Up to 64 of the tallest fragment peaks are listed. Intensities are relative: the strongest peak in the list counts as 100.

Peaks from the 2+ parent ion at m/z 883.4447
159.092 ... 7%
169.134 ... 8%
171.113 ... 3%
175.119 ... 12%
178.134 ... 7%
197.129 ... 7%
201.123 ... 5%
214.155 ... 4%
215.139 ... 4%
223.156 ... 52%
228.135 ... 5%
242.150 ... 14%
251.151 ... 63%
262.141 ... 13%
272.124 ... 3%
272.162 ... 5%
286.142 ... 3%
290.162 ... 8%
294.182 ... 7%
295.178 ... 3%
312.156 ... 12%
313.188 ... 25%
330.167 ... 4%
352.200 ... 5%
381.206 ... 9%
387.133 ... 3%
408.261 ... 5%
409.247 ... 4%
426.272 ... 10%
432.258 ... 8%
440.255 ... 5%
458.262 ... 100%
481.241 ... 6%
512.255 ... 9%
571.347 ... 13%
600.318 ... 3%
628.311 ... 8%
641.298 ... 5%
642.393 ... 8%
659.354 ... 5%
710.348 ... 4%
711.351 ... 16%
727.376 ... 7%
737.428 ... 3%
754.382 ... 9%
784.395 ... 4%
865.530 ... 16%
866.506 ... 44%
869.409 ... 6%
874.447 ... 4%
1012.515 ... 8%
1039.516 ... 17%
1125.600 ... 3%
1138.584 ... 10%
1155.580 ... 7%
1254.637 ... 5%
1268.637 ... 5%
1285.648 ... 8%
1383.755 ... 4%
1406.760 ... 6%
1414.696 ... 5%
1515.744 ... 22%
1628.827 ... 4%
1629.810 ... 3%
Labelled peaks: 171.11 -> internal-GL, 197.13 -> internal-LT-H2O, 215.14 -> internal-LT, 223.16 -> a2, 251.15 -> b2, 286.14 -> internal-GLD, 294.18 -> y2, 352.20 -> b3, 481.24 -> b4, 512.26 -> y4, 600.32 -> a5, 628.31 -> b5, 641.30 -> y5, 727.38 -> b6, 754.38 -> y6, 784.40 -> b7, 869.41 -> y7, 874.45 -> precursor-H2O^2, 1012.52 -> b9, 1039.52 -> y9, 1125.60 -> b10, 1138.58 -> y10, 1254.64 -> b11, 1268.64 -> y11-NH3, 1285.65 -> y11, 1414.70 -> y12, 1515.74 -> y13, 1628.83 -> y14
Candidates, best first:
- HLTEFVGLDLEMSFK | 99%
Calculated monoisotopic mass: 1764.8757 Da
Share of listed intensity explained: 42%
Backbone bonds with an ion: 12 of 14
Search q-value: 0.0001
Species: Bombyx mori
Observed mass: 1764.875 Da
Residues whose order the peaks leave open: M12-S13, F14-K15

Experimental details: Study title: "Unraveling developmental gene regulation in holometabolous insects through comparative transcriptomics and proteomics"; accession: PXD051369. The sample was sourced from Bombyx mori. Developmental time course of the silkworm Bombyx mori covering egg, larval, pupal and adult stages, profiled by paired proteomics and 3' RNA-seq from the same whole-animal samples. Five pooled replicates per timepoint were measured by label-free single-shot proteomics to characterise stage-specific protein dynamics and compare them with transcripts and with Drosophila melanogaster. Sample conditions: material: whole animal; time: egg, freshly laid (white); stage: egg. Protease: trypsin. MS2 spectra: HCD, acquired on Orbitrap Exploris 480.